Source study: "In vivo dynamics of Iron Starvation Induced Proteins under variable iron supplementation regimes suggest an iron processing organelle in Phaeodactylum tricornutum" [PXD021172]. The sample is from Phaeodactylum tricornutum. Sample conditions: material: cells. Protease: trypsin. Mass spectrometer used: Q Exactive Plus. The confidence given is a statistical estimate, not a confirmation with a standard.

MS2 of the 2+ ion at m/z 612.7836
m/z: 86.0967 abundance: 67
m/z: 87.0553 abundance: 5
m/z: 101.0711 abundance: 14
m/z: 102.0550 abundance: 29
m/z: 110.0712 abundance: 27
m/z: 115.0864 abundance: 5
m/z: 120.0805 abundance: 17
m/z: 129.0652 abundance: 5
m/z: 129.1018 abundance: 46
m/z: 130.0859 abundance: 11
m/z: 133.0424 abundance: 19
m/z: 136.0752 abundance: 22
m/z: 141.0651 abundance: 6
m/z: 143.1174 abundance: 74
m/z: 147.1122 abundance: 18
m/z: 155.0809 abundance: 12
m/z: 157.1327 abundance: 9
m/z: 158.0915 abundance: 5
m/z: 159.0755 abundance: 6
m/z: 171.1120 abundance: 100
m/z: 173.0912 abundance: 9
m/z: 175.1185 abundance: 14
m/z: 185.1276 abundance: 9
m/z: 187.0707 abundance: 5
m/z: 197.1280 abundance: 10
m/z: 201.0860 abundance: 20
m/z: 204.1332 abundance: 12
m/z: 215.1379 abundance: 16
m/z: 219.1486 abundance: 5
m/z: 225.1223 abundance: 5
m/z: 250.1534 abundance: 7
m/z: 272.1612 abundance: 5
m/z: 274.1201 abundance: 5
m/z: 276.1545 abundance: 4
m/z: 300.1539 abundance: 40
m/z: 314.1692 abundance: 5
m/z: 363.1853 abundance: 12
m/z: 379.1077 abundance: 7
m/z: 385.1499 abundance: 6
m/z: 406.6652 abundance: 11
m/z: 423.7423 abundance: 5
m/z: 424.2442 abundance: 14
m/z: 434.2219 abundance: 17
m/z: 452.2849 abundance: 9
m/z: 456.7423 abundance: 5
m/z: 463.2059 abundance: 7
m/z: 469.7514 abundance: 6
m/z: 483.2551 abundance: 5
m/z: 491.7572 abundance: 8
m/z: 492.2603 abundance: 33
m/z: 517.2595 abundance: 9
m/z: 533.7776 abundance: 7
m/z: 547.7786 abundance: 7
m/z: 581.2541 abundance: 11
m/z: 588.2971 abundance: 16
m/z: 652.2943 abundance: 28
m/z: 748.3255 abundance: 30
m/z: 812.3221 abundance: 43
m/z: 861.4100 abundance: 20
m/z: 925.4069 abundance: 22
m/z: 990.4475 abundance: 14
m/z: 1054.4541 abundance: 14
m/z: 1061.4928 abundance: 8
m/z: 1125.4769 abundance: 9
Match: VAELC(cam)AM(ox)ASEK (0.99)
Modifications: carbamidomethylation on C5 and oxidation on M7
Calculated mass: 1223.5526 Da
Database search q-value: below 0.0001
Measured neutral mass: 1223.553 Da
Fragment ions:
171.1120  b2
143.1174  a2
86.0967  imm(L/I)
129.1018  y1-H2O
812.3221  y7
300.1539  b3
748.3255  y7-CH4SO
102.0550  imm(E)
652.2943  y6
925.4069  y8
201.0860  int. AE
861.4100  y8-CH4SO
133.0424  imm(C(cam))
147.1122  y1
434.2219  y4
588.2971  y6-CH4SO
1054.4541  y9
990.4475  y9-CH4SO
363.1853  y3
130.0859  y1-NH3
581.2541  y5
406.6652  y7^2+
173.0912  int. AE-CO
1125.4769  y10
517.2595  y5-CH4SO
1061.4928  y10-CH4SO
463.2059  y8^2+
379.1077  int. C(cam)AM(ox)
159.0755  int. AS
141.0651  int. AS-H2O
314.1692  int. AEL
274.1201  int. LC(cam)
272.1612  a3
276.1545  y2